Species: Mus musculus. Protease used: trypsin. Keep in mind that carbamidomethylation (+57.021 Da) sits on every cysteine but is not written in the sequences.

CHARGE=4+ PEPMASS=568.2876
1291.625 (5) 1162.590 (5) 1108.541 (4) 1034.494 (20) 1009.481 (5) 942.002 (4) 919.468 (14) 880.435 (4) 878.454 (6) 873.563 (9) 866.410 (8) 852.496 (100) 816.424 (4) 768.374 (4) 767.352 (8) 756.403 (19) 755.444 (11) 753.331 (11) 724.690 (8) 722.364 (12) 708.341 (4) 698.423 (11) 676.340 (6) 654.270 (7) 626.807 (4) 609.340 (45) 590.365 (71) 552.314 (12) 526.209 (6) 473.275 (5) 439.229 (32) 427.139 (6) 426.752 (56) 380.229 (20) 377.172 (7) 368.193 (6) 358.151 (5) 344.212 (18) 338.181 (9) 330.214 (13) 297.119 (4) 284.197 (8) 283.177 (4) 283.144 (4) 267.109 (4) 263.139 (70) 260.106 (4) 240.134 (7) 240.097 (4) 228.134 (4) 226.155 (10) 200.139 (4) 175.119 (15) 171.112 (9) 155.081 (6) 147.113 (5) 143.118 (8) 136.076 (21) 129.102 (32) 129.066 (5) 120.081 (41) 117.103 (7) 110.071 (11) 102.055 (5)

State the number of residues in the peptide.
Residue count: 18.

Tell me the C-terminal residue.
That is arginine (R).

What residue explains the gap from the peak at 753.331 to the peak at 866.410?
The distance between the peaks is 113.079, which fits the residue mass of leucine or isoleucine (L/I), 113.084.

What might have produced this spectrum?
VCEHLNLLEKDYFGLTYR
Estimated confidence: 99%

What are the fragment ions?
609.340 is y5 | 120.081 is imm. F | 439.229 is y3 | 136.076 is imm. Y | 1034.494 is y8 | 756.403 is y6 | 175.119 is y1 | 919.468 is y7 | 552.314 is y4 | 110.071 is imm. H | 753.331 is b6 | 338.181 is y2 | 866.410 is b7 | 377.172 is b6^2 | 427.139 is int CEH | 676.340 is b11^2 | 526.209 is b4 | 1162.590 is y9 | 1291.625 is y10 | 102.055 is imm. E | 260.106 is b2 | 816.424 is y13^2 | 1108.541 is b9